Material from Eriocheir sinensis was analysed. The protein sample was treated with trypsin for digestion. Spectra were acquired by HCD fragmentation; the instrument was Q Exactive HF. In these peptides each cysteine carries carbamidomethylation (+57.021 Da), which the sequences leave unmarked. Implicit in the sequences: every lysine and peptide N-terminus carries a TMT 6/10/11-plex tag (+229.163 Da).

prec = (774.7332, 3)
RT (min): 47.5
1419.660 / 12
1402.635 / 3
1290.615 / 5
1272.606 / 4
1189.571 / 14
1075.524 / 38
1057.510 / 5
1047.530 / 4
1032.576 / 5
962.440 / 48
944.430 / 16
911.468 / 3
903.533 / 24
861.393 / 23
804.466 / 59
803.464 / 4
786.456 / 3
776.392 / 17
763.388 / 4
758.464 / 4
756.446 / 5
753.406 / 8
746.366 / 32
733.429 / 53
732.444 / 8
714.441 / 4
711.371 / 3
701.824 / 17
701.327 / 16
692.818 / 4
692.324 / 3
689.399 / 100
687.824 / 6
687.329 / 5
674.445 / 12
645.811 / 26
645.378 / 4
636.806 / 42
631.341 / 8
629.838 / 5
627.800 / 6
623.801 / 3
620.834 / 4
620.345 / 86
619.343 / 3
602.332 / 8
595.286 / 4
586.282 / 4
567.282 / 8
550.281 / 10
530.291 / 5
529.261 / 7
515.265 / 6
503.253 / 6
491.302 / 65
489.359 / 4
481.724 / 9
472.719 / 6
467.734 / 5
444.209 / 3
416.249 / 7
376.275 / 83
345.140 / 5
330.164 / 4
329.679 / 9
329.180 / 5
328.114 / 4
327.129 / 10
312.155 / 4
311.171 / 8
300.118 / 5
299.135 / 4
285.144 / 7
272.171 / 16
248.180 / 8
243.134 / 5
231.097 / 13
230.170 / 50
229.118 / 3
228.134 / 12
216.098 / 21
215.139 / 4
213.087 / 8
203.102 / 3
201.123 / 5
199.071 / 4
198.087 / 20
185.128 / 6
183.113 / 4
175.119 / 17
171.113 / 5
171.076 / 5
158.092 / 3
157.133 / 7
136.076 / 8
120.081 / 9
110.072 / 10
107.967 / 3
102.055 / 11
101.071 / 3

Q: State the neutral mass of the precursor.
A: 2321.178 Da, calculated as (m/z − 1.00728) × 3.

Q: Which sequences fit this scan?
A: WNTDN(deam)TLNTEVALEDK - 0.99

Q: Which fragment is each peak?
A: y3 620.345, y1 376.275, y2 491.302, y5 804.466, y4 733.429, intact tag 230.170, b6 962.440, b7 1075.524, b4 746.366, y6 903.533, b5 861.393, int(NT) 216.098, int(NT-H2O) 198.087, b6-H2O 944.430, b8 1189.571, int(TE) 231.097, b10 1419.660, int(LN) 228.134, E immonium 102.055, int(NTE-H2O) 327.129, y3-H2O 602.332, int(TLN-H2O) 311.171, int(TE-H2O) 213.087, b3 631.341, int(AL-CO) 157.133, b1 416.249, int(AL) 185.128, int(NTE) 345.140, int(LE) 243.134, b2 530.291, y7 1032.576, b7-H2O 1057.510, b9 1290.615, int(EV-CO) 201.123, int(VA) 171.113, int(TLN) 329.180, b9-H2O 1272.606, int(N(deam)TL-H2O) 312.155, int(TL) 215.139, int(N(deam)TL) 330.164, a7 1047.530, int(N(deam)TLN) 444.209, b10-NH3 1402.635, y5-H2O 786.456, int(EV) 229.118, int(TE-CO) 203.102

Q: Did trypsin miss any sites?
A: Count: 0.

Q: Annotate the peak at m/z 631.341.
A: m/z 631.341 represents b3, namely the first 3 residues (WNT), charge 1+.